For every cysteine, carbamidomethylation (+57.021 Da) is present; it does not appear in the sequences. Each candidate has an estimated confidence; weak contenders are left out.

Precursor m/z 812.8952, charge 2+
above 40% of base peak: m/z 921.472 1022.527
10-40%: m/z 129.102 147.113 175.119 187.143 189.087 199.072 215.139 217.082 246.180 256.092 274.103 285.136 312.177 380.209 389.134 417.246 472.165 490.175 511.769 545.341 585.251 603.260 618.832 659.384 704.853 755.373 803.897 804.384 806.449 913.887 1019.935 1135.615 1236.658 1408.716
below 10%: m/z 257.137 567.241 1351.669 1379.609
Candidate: DTGDTLTDFNKGNVK (very high, 99%)
PTMs: none
Share of listed intensity explained: 88%
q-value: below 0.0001
From protein: NH(3)-dependent NAD(+) synthetase (nadE, A0ABN3ZMI8)
Assignments: y1-H2O (129.102), y1 (147.113), internal TL-CO (187.143), a2 (189.087), b2-H2O (199.072), internal TL (215.139), b2 (217.082), y2 (246.180), b3-H2O (256.092), b3 (274.103), b4 (389.134), y4 (417.246), b5-H2O (472.165), b5 (490.175), y9(2+) (511.769), y5 (545.341), b6-H2O (585.251), b6 (603.260), y11(2+) (618.832), y6 (659.384), y13(2+) (704.853), y14(2+) (755.373), precursor-H2O(2+) (803.897), precursor-NH3(2+) (804.384), y7 (806.449), y8 (921.472), y9 (1022.527), y10 (1135.615), y11 (1236.658), y12 (1351.669), b13 (1379.609), y13 (1408.716)

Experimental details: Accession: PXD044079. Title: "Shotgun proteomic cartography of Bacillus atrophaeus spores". The sample originates from Bacillus atrophaeus ATCC 9372. Conditions of this sample: strain: ATCC 9372; material: spores; extract: SDS-PAGE single band, trypsin digest. Proteolysis: trypsin. Measured on Q Exactive HF.